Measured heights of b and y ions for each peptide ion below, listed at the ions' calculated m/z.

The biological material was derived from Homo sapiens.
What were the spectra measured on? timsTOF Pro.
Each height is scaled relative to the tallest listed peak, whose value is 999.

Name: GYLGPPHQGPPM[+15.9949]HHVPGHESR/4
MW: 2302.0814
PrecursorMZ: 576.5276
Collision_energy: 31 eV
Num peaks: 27
221.092 380 b2
262.151 127 y2
334.176 275 b3
391.194 118 y3
391.198 142 b4
454.225 71 b9(2+)
459.731 182 y8(2+)
502.751 170 b10(2+)
528.253 127 y4
528.260 145 y9(2+)
551.277 232 b11(2+)
585.274 139 y5
585.303 244 b6
650.304 84 y11(2+)
682.327 999 y6
693.325 77 b13(2+)
727.341 411 y13(2+)
781.395 210 y7
791.371 170 y14(2+)
850.421 62 b8
859.900 105 y15(2+)
859.915 155 b16(2+)
908.426 158 y16(2+)
918.454 189 y8
1021.476 80 b19(2+)
1055.513 71 y9
1453.675 155 y13

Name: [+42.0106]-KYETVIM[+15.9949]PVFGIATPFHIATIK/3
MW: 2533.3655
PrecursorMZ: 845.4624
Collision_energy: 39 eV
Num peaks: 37
341.716 475 y6(2+)
415.250 256 y7(2+)
432.282 518 y4
462.231 930 b7(2+)
463.219 325 b3
463.777 749 y8(2+)
510.757 300 b8(2+)
514.300 468 y9(2+)
545.366 300 y5
549.819 712 y10(2+)
560.291 949 b9(2+)
606.361 425 y11(2+)
633.826 269 b10(2+)
634.872 187 y12(2+)
662.336 705 b11(2+)
663.335 674 b5
682.425 737 y6
708.406 999 y13(2+)
718.878 368 b12(2+)
754.397 87 b13(2+)
776.419 587 b6
804.921 356 b14(2+)
806.466 337 y15(2+)
829.493 62 y7
923.454 787 b7
926.546 487 y8
1027.594 281 y9
1036.584 156 y19(2+)
1087.571 549 b19(2+)
1098.631 219 y10
1119.575 62 b9
1211.715 244 y11
1266.644 343 b10
1268.736 269 y12
1323.665 75 b11
1415.805 393 y13
1507.786 231 b13

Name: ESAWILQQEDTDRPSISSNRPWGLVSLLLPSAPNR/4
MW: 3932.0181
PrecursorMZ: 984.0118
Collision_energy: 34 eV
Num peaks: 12
288.119 264 b3
321.172 461 y6(2+)
386.215 246 y3
457.252 179 y4
474.198 309 b4
544.284 166 y5
587.282 385 b5
640.390 233 y12(2+)
641.337 999 y6
754.421 170 y7
867.505 421 y8
1299.123 107 b22(2+)

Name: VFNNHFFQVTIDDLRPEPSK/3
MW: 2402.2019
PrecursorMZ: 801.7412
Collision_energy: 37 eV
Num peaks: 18
331.198 385 y3
361.187 590 b3
471.256 590 y8(2+)
517.746 229 b8(2+)
528.770 999 y9(2+)
557.293 410 y5
567.280 827 b9(2+)
612.289 401 b5
635.836 745 y11(2+)
759.357 82 b6
826.478 442 y7
896.467 221 y15(2+)
906.426 410 b7
1037.013 835 b17(2+)
1056.532 549 y9
1133.553 213 b9
1169.616 279 y10
1270.664 475 y11

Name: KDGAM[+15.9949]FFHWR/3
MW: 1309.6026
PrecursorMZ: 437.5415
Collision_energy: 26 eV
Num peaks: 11
249.632 423 y3(2+)
361.198 192 y2
372.188 309 b4
396.701 302 y5(2+)
470.218 281 y6(2+)
475.713 249 b8(2+)
498.257 491 y3
519.223 117 b5
534.248 224 y8(2+)
645.326 999 y4
792.394 316 y5

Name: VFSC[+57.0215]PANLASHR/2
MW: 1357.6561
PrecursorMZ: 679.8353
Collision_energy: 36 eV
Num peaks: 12
247.144 256 b2
334.176 307 b3
399.210 416 y3
470.247 320 y4
494.207 275 b4
583.331 512 y5
662.297 371 b6
697.374 154 y6
768.411 327 y7
865.464 999 y8
1025.495 346 y9
1112.527 493 y10

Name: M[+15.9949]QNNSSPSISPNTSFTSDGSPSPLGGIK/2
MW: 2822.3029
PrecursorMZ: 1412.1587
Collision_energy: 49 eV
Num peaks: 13
584.377 149 y6
591.219 594 b5
678.251 742 b6
768.461 999 y8
912.515 716 y10
975.420 756 b9
1027.542 594 y11
1062.452 149 b10
1114.574 648 y12
1362.690 540 y14
1449.722 310 y15
1550.770 594 y16
1608.696 635 b15

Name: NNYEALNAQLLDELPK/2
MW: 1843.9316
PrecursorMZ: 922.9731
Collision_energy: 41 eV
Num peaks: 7
244.166 999 y2
357.250 288 y3
486.292 439 y4
601.319 408 y5
714.403 424 y6
1131.543 267 b10
1359.654 110 b12